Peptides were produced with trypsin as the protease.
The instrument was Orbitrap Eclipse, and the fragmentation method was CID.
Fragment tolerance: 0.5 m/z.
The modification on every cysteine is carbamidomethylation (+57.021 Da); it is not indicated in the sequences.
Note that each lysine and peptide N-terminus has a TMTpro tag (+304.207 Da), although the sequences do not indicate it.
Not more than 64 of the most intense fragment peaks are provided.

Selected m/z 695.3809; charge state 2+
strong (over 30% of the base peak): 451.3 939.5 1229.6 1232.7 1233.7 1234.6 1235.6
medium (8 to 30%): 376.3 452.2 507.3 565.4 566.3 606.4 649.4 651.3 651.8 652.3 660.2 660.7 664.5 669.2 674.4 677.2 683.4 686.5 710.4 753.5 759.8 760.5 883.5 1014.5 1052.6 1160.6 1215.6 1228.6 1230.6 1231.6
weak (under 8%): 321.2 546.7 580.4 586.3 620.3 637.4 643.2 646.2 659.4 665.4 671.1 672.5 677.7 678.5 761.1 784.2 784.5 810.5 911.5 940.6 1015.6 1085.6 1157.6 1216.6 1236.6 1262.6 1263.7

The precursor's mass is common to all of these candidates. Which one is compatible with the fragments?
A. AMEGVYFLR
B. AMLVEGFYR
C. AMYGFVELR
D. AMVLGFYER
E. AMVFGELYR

Best fit: E
Match counts for b and y ions: 5 for A, 8 for B, 5 for C, 8 for D and 14 for E.

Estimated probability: 99%
Peak labels: b6+ (939.5), y3+ (451.3), b7+ (1052.6), y8+ (1014.5), precursor-H2O++ (686.5), b3+ (606.4), b2+ (507.3), b8+ (1215.6), b4+ (753.5), b1+ (376.3), y7+ (883.5), y3+ M+1 (452.2), y6+ (784.5), y5+ (637.4), y8+ M+1 (1015.6), b5+ (810.5), b6+ M+1 (940.6), y5-NH3+ (620.3), b8+ M+1 (1216.6), a6+ (911.5), y2-NH3+ (321.2), y4+ (580.4)